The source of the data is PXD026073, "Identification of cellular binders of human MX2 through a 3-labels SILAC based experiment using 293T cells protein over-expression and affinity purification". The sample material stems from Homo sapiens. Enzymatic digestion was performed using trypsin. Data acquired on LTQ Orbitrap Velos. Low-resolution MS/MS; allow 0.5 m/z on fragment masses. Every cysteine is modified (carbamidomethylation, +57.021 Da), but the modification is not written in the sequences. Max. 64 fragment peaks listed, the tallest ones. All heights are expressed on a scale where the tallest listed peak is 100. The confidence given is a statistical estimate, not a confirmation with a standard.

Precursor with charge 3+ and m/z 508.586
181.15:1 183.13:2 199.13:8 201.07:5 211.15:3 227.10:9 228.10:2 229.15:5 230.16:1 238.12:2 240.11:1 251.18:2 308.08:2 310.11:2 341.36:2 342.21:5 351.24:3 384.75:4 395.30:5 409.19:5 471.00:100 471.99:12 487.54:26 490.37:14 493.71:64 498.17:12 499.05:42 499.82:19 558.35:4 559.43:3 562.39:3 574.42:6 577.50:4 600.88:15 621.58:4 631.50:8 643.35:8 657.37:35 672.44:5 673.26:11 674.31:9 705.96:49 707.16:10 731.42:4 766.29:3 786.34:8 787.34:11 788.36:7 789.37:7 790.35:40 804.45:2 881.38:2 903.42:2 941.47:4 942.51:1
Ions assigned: 181.15 is y1, 409.19 is y3, 643.35 is y5, 600.88 is y9++, 657.37 is y10++, 705.96 is y11++, 471.00 is y11+++, 211.15 is b2, 881.38 is b7, 558.35 is b9++, 672.44 is b11++
Interpretation: LPLCEMHYALDR(+6.02) [confident, 99%]
Mods: a heavy SILAC label on R12
Molecular formula: C60[13C]6H104N18O19S2
Calculated monoisotopic mass: 1522.7368 Da
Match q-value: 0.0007
Organism: Homo sapiens